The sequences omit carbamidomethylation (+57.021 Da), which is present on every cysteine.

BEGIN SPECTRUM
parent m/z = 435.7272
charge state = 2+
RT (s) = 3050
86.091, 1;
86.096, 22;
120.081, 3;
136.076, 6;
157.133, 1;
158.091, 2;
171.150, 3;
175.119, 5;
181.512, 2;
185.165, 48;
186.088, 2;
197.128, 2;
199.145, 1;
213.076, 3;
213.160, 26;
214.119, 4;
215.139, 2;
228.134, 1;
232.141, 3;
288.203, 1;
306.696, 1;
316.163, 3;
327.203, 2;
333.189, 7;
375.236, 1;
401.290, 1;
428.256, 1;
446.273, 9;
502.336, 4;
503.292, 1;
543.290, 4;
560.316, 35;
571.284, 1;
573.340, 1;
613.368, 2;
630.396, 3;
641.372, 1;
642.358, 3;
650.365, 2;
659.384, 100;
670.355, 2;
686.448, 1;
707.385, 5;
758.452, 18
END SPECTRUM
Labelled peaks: immonium L/I = 86.096 | immonium F = 120.081 | immonium Y = 136.076 | y1-NH3 = 158.091 | y1 = 175.119 | y2 = 288.203 | y3 = 375.236 | y4 = 503.292 | y5 = 650.365 | y6 = 707.385
Match: YGFQSLR
Estimated confidence: fairly confident, 90%
Calculated monoisotopic mass: 869.4396 Da
Error: +0.3 ppm
Explained intensity: 14%
Bond coverage: 6 of 6
Species: Homo sapiens
Order not shown by the fragments: none
Looks chimeric with: IVVNLTGR (2+), giving b2 = 213.160 | y2 = 232.141 | y3 = 333.189 | y4 = 446.273 | y5 = 560.316 | y6 = 659.384 | y7 = 758.452

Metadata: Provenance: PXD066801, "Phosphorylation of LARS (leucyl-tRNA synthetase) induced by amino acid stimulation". Organism(s): Homo sapiens. The study asks which post-translational modifications leucyl-tRNA synthetase (LARS) acquires when cells are stimulated with amino acids, linked to its lysosomal, mTORC1-activating role. FLAG-tagged LARS expressed in HEK293T cells was affinity-purified after 24 h amino acid starvation or after 1 h amino acid restimulation, and the LARS gel band was analysed for phosphorylation. The sample: strain: HEK293T; material: cells; genotype: overexpression of FLAG-tagged LARS; extract: anti-FLAG affinity purification, in-gel digest of LARS band. Protein digestion was performed with trypsin. Run on Orbitrap Eclipse.